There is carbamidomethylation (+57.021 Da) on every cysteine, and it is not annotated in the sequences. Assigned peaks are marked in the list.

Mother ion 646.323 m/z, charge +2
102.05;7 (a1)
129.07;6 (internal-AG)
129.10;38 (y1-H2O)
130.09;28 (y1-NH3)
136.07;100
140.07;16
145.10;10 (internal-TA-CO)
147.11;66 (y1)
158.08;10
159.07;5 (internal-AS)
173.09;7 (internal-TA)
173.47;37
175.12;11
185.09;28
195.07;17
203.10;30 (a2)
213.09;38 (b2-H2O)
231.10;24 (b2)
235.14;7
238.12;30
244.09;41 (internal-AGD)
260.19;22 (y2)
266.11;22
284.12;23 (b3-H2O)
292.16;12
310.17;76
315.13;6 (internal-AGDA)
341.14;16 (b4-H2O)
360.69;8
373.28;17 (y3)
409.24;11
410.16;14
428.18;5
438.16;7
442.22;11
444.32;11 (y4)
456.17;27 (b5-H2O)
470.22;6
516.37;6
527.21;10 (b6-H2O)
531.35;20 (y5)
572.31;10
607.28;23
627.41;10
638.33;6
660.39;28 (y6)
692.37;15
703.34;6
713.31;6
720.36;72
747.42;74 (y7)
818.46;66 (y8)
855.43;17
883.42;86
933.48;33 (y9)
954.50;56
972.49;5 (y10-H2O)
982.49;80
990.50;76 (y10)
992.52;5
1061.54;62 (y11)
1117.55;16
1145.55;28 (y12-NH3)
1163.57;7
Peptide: ETAGDASESALLK
Chance of being right: 99%
PTMs: none
Chemical formula: C53H90N14O23
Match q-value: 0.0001

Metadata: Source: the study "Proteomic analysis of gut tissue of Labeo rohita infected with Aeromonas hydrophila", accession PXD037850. The sample was taken from Labeo rohita. Sample details: material: intestine tissue; treatment: vehicle (PBS injection); time: 48 hours post infection. Enzymatic digestion was performed using trypsin. Acquired on Orbitrap Fusion with HCD.